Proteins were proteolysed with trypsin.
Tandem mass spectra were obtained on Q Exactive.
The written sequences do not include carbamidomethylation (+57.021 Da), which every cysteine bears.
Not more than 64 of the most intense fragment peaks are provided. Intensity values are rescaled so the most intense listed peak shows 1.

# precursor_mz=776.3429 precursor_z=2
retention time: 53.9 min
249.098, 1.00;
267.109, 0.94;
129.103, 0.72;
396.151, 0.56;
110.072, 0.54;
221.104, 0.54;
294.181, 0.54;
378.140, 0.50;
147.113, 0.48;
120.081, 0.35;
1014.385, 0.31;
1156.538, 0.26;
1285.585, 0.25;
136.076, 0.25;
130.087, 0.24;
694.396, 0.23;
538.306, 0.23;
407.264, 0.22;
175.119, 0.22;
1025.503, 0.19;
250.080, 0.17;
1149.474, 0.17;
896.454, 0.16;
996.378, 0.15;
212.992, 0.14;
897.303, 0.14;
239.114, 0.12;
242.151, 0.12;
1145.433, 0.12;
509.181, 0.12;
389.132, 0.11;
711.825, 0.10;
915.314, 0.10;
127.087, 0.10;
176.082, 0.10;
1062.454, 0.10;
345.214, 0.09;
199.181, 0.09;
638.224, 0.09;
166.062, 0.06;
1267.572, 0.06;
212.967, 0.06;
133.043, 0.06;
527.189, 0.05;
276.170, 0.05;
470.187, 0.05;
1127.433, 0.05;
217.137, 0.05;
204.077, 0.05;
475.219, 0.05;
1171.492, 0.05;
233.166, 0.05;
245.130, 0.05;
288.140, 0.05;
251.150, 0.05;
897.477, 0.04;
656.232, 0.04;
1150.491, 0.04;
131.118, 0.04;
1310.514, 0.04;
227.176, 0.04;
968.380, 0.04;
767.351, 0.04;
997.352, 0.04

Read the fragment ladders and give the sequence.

Neutral mass 1550.671 Da (precursor m/z 776.3429, 2+).

Beginning at water plus a proton (19.018), read the y ions from the C-terminus:
y1 147.113: +128.095 = K
y2 294.181: +147.068 = F
y3 407.264: +113.083 = L/I
y4 538.306: +131.042 = M
y 694.396: +156.090 = a gap consistent with R, or G + V
y 896.454: +202.058 = a gap consistent with A + M, or D + S
y 1025.503: +129.049 = E
y 1156.538: +131.035 = M
y 1285.585: +129.047 = E
Mass difference, last y ion to MH+: 266.09 = a gap consistent with E + H

b series, read from the N-terminus, beginning at a proton (1.007):
b2 267.109: +266.102 = a gap consistent with E + H
b3 396.151: +129.042 = E
b4 527.189: +131.038 = M
b5 656.232: +129.043 = E
b 915.314: +259.082 = a gap consistent with C(+57.02) + V, or M + Q
b 1014.385: +99.071 = V
b 1145.433: +131.048 = M
(MH+ - H2O) less the final b ion: 388.23 = a gap (residues unknown)

Between the cleavages of b 915.314 and y 694.396, by the precursor mass: 57.02 = G

Putting the steps together: {266.102}EME{202.058}GVMLFK. This is not a full sequence. Any L could be I.

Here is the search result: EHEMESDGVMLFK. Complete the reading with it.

266.102 Da is EH, whose residues add up to 266.102.
202.058 Da is SD, whose residues add up to 202.059.
The peptide's calculated mass is 1550.675 Da.

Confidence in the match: 99%
Peak assignments:
147.113 → y1
294.181 → y2
407.264 → y3
538.306 → y4
694.396 → y6
896.454 → y8
1025.503 → y9
1156.538 → y10
1285.585 → y11
711.825 → y12²⁺
267.109 → b2
396.151 → b3
527.189 → b4
656.232 → b5
915.314 → b8
1014.385 → b9
1145.433 → b10
129.103 → y1-H2O
130.087 → y1-NH3
276.170 → y2-H2O
1267.572 → y11-H2O
249.098 → b2-H2O
378.140 → b3-H2O
509.181 → b4-H2O
638.224 → b5-H2O
897.303 → b8-H2O
996.378 → b9-H2O
239.114 → a2
217.137 → int ML-CO
245.130 → int ML
288.140 → int GVM
389.132 → int ESDG
110.072 → imm. H
120.081 → imm. F